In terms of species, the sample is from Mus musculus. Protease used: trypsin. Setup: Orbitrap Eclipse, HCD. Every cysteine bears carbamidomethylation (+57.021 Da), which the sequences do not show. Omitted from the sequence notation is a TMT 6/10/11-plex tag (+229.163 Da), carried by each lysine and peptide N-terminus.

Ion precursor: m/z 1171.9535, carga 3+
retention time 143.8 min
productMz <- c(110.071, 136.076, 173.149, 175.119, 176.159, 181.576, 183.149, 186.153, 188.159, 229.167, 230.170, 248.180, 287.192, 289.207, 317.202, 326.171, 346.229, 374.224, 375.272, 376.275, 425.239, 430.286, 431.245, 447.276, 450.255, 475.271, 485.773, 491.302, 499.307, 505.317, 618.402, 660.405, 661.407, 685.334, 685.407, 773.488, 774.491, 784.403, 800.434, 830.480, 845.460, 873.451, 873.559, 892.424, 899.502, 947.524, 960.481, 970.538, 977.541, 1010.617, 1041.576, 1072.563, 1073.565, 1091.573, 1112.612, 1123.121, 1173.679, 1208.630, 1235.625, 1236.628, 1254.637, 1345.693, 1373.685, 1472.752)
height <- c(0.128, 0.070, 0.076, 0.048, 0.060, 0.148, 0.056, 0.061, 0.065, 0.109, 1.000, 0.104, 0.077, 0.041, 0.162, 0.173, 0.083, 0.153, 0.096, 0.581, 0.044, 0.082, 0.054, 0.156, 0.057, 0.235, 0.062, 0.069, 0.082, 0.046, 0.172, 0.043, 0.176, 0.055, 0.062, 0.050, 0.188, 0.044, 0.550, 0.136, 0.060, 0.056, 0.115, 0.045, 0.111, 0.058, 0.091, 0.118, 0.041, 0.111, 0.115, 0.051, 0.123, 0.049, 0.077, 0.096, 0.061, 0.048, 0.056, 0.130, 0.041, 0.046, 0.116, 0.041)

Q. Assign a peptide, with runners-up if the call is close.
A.
  GSTPLDVAAASVM(ox)DNNELALALREPDLEK	high

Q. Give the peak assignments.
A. 230.170 = cleaved tag | 287.192 = b1+ | 326.171 = int(PLD) | 346.229 = a2+ | 374.224 = b2+ | 376.275 = y1+ | 425.239 = int(PLDV) | 447.276 = a3+ | 475.271 = b3+ | 505.317 = y2+ | 618.402 = y3+ | 685.407 = b5+ | 800.434 = b6+ | 830.480 = y5+ | 899.502 = b7+ | 970.538 = b8+ | 977.541 = y15++ | 1041.576 = b9+ | 1112.612 = b10+

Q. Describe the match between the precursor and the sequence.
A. Expected m/z 1171.9552; deviation -1.5 ppm.

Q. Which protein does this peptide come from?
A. Ryanodine receptor 2 (Ryr2, E9Q401), residues 2235 to 2263.

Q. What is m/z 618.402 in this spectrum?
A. The peak at m/z 618.402 is y3+: the last 3 residues (LEK), charge 1+.

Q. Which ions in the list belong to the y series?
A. y1, y2, y3, y5 and y15.